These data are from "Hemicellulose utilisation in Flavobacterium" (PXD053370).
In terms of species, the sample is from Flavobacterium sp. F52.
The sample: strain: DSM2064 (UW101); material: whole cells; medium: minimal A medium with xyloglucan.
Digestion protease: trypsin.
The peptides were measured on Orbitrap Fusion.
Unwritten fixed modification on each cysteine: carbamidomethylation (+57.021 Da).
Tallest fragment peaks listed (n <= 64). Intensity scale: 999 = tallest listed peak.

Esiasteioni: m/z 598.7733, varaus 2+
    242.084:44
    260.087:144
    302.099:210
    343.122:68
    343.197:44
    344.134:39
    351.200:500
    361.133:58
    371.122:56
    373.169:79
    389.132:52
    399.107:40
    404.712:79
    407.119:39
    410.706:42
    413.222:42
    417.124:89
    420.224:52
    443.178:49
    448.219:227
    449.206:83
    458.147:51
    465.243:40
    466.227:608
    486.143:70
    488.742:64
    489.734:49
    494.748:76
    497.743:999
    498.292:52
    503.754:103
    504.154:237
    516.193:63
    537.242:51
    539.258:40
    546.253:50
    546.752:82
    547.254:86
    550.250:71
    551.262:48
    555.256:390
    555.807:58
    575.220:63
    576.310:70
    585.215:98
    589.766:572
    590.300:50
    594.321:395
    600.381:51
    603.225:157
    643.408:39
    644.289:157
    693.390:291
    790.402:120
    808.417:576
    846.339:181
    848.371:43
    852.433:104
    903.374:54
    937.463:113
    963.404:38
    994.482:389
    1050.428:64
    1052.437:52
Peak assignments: b3 (260.087), int(N(deam)GE) (302.099), int(DVK) (343.197), y3 (351.200), a4 (361.133), b4-18 (371.122), b4 (389.132), y7(2+) (404.712), int(N(deam)GED) (417.124), b9-18(2+) (443.178), y4-18 (448.219), y4-17 (449.206), y4 (466.227), b5-18 (486.143), y9-18(2+) (488.742), y9(2+) (497.743), b5 (504.154), y10-18(2+) (546.253), y10-17(2+) (546.752), y10-17(2+) 13C (547.254), y10(2+) (555.256), y5-18 (576.310), b6-18 (585.215), p-18(2+) (589.766), y5 (594.321), b6 (603.225), y6 (693.390), y7-18 (790.402), y7 (808.417), b8 (846.339), b9 (903.374), y8 (937.463), y9 (994.482), b10 (1050.428)
Peptide call: SN(deam)GEDVKDGFK
Match confidence: 0.99
Precursor mass error: -3.0 ppm | Matched intensity: 81% | Bonds covered: 10 of 10 | Stretches of unproven order: none